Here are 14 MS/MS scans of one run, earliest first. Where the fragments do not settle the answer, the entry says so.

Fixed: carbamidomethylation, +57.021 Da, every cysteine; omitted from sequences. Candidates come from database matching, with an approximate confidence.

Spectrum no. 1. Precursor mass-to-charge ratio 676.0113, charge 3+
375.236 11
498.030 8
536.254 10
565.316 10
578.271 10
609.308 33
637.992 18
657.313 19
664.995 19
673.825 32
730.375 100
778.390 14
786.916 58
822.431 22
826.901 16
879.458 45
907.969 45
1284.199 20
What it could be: {"NPGNALLEYRGNAGSHDLK": "90%"}
Monoisotopic mass: 2025.0028 Da
Bond coverage: 7 of 18
Neutral mass: 2025.012 Da
Labelled peaks: 730.38 (y13++) | 786.92 (y14++) | 907.97 (y17++) | 879.46 (y16++) | 609.31 (y11++) | 673.83 (y12++) | 822.43 (y15++)

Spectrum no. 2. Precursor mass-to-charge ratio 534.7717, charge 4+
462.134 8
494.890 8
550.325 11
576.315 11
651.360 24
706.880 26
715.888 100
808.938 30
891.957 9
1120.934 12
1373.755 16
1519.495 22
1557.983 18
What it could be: {"DFEQSVEAQETRKQELAK": "60%"}
Neutral mass: 2135.058 Da
Labelled peaks: 715.89 (y12++) | 808.94 (y14++) | 706.88 (y12-H2O++) | 651.36 (y11++)

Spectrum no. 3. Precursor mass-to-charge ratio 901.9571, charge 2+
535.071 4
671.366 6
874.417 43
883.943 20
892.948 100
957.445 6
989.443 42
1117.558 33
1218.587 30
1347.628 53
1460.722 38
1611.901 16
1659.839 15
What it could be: {"QTLLETKDGGSTWNPR": "90%"}
Monoisotopic mass: 1801.8959 Da
Bond coverage: 5 of 15
Neutral mass: 1801.900 Da
Labelled peaks: 892.95 (p-H2O++) | 1347.63 (y12) | 874.42 (y8) | 989.44 (y9) | 1460.72 (y13) | 1218.59 (y11)

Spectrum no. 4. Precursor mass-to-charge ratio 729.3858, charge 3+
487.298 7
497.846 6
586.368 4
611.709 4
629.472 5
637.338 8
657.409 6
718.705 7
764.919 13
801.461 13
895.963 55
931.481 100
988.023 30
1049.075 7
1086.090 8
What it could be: {"NPIAFDRVPGGSSSGSAVAVAAR": "90%"}
Monoisotopic mass: 2185.1240 Da
Bond coverage: 9 of 22
Source protein: Amidase 1 (AMI1, Q9FR37)
Neutral mass: 2185.136 Da
Labelled peaks: 931.48 (y20++) | 895.96 (y19++) | 988.02 (y21++) | 764.92 (y17++) | 801.46 (y9) | 637.34 (y15++) | 487.30 (y5) | 657.41 (y7) | 586.37 (y6)

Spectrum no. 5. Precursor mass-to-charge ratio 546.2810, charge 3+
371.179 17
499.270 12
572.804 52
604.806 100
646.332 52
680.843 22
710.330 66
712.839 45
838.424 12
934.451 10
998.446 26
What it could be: {"VITDPLCKPFSM[+15.9949]GR": "90%"}
Monoisotopic mass: 1635.8113 Da
Bond coverage: 5 of 13
Neutral mass: 1635.821 Da
Labelled peaks: 604.81 (y10++) | 710.33 (y6) | 646.33 (y6-CH4SO) | 572.80 (y10-CH4SO++) | 712.84 (y12++) | 998.45 (y8) | 680.84 (y12-CH4SO++) | 838.42 (y7) | 499.27 (PLCK internal)

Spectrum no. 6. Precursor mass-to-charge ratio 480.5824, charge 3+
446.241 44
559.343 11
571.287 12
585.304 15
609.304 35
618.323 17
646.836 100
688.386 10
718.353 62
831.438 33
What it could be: {"FGERLDLYEAAR": "90%"}
Monoisotopic mass: 1438.7205 Da
Bond coverage: 5 of 11
Neutral mass: 1438.725 Da
Labelled peaks: 646.84 (y11++) | 718.35 (b6) | 446.24 (y4) | 609.30 (y5) | 831.44 (b7) | 618.32 (y10++)

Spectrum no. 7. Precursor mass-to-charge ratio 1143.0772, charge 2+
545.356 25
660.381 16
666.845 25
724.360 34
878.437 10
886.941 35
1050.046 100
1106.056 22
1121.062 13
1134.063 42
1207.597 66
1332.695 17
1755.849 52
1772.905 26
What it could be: {"ADLNVPLDDNQTITDDTRIR": "90%"}
Monoisotopic mass: 2284.1295 Da
Bond coverage: 6 of 19
Source protein: Phosphoglycerate kinase 1, chloroplastic (PGK1, Q9LD57)
Neutral mass: 2284.140 Da
Labelled peaks: 1050.05 (y18++) | 1755.85 (y15-NH3) | 1134.06 (p-H2O++) | 886.94 (y15++) | 724.36 (y12++) | 1772.91 (y15) | 666.85 (y11++) | 545.36 (y4) | 1332.70 (y11) | 660.38 (y5) | 878.44 (y15-NH3++)

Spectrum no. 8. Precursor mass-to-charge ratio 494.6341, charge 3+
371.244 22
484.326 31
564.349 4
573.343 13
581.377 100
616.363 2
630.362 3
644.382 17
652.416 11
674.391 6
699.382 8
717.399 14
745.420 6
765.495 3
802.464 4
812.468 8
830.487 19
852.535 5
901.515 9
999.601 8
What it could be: {"GVTPKFSLAPLVPR": "99%"}
Monoisotopic mass: 1480.8766 Da
Bond coverage: 8 of 13
Neutral mass: 1480.880 Da
Labelled peaks: 581.38 (y5) | 484.33 (y4) | 371.24 (y3) | 830.49 (b8) | 644.38 (PKFSLA internal) | 717.40 (b7) | 573.34 (PKFSL internal) | 652.42 (y6) | 901.52 (b9) | 699.38 (b7-H2O) | 999.60 (y9) | 812.47 (b8-H2O) | 852.54 (y8) | 564.35 (y10++) | 630.36 (b6) | 765.50 (y7)

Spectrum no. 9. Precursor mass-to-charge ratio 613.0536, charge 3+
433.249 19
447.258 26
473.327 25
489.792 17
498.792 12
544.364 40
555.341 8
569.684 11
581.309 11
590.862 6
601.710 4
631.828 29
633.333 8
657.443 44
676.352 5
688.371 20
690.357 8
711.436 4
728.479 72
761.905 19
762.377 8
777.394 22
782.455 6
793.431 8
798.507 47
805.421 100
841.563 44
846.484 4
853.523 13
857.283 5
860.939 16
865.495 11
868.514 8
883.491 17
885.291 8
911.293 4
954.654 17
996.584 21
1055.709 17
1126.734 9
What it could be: {"LQGGKVQATLLALAGLKR": "99%"}
Monoisotopic mass: 1836.1309 Da
Bond coverage: 10 of 17
Neutral mass: 1836.139 Da
Labelled peaks: 728.48 (y7) | 798.51 (y16++) | 841.56 (y8) | 657.44 (y6) | 544.36 (y5) | 473.33 (y4) | 996.58 (b10) | 433.25 (b9-H2O++) | 954.65 (y9) | 1055.71 (y10) | 883.49 (b9) | 489.79 (b10-H2O++) | 853.52 (y17-H2O++) | 498.79 (b10++) | 865.50 (b9-H2O) | 1126.73 (y11) | 555.34 (b11++) | 590.86 (b12++) | 782.46 (b8) | 711.44 (b15++)

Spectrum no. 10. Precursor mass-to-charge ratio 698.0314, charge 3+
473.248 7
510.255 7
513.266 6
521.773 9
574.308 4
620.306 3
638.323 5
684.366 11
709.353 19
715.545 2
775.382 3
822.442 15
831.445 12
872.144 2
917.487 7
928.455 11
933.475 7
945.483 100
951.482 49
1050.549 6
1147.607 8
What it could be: {"GILREDFNPVEIAQAYEK": "99%"}
Monoisotopic mass: 2091.0637 Da
Bond coverage: 9 of 17
Neutral mass: 2091.072 Da
Labelled peaks: 945.48 (b8) | 951.48 (y8) | 709.35 (y6) | 822.44 (y7) | 831.45 (b7) | 684.37 (b6) | 928.46 (b8-NH3) | 521.77 (b9++) | 1147.61 (y10) | 933.48 (y8-H2O) | 917.49 (a8) | 473.25 (b8++) | 510.26 (y4) | 513.27 (b9-NH3++) | 1050.55 (y9) | 638.32 (y5) | 574.31 (y10++) | 620.31 (y5-H2O)

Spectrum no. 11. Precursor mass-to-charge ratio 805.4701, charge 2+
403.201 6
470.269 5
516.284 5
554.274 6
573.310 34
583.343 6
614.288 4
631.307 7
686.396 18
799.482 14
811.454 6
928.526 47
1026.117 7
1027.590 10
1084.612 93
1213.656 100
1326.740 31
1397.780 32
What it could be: {"VLAIEGVELIGINNR": "99%"}
Monoisotopic mass: 1608.9199 Da
Bond coverage: 11 of 14
Neutral mass: 1608.926 Da
Labelled peaks: 1213.66 (y11) | 1084.61 (y10) | 928.53 (y8) | 573.31 (y5) | 1397.78 (y13) | 1326.74 (y12) | 686.40 (y6) | 799.48 (y7) | 1027.59 (y9) | 403.20 (y3) | 583.34 (b6) | 811.45 (b8) | 516.28 (y4)

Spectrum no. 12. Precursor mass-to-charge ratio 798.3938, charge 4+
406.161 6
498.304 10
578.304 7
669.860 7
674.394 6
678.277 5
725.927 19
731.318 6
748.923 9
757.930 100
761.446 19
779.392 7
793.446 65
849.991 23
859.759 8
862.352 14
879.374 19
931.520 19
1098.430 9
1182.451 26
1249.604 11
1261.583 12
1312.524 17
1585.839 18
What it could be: {"QYNLDNMMDGFYIAPAFM[+15.9949]DKLVVHITK": "90%"}
Monoisotopic mass: 3189.5337 Da
Bond coverage: 7 of 26
Neutral mass: 3189.546 Da
Labelled peaks: 757.93 (y13++) | 793.45 (y14++) | 1182.45 (b10) | 849.99 (y15++) | 931.52 (y16++) | 761.45 (y14-CH4SO++) | 725.93 (y13-CH4SO++) | 879.37 (b7) | 862.35 (b7-NH3) | 498.30 (y4) | 748.92 (y13-H2O++)

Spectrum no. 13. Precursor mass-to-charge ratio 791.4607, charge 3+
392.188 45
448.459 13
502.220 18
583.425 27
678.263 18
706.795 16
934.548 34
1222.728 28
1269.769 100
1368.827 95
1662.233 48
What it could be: {"YLDLDTGIIVANEKLMPLLLK": "90%"}
Monoisotopic mass: 2371.3437 Da
Bond coverage: 5 of 20
Neutral mass: 2371.360 Da
Labelled peaks: 1269.77 (y11) | 1368.83 (y12) | 392.19 (b3) | 934.55 (y17++) | 583.43 (y5)

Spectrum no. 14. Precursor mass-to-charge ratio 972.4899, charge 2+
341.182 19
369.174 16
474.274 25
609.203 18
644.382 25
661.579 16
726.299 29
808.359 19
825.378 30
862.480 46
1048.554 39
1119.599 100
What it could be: {"[-17.0265]-QSGLENNVAWAFGLGLER": "90%"}
Monoisotopic mass: 1942.9537 Da
Bond coverage: 7 of 17
Neutral mass: 1942.965 Da
Labelled peaks: 1119.60 (y10) | 862.48 (y8) | 1048.55 (y9) | 825.38 (b8) | 726.30 (b7) | 474.27 (y4) | 644.38 (y6) | 341.18 (a4) | 808.36 (b8-NH3) | 369.17 (b4)

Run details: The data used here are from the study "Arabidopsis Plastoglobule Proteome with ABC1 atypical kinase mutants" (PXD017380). The biological source of the sample is Arabidopsis thaliana. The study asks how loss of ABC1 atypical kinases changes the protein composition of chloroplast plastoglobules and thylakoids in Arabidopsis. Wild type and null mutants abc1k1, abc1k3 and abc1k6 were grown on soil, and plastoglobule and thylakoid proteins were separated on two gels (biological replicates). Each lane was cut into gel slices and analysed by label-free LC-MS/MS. Experimental condition: strain: Col-0; time: 2.5 weeks growth; medium: soil, 16 hour photoperiod. Proteins were cut into peptides with trypsin. Data acquired on Q Exactive.